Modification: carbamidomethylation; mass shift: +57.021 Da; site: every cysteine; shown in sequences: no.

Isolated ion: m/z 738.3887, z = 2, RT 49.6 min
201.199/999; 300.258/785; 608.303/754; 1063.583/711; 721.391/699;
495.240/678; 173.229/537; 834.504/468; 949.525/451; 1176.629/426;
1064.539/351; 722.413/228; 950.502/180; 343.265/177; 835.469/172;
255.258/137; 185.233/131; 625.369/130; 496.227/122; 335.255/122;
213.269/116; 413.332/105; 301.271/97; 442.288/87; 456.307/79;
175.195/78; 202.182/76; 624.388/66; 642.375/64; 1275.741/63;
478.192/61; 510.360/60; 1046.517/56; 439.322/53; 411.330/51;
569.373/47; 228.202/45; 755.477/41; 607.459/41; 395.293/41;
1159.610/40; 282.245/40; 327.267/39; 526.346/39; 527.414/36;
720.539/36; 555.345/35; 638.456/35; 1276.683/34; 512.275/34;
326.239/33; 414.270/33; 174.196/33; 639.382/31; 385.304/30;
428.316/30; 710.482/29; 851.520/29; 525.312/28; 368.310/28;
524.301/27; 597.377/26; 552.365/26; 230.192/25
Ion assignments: no assignments
Suggested sequence: SLVLNDLLICCR
Probability: 60%
Not ruled out: other (confidence 40%)

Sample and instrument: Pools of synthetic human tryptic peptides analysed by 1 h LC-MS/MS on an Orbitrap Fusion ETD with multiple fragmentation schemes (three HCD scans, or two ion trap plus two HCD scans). Conditions of this sample: run type: standard. Fragmentation technique: HCD. Material: synthetic peptides.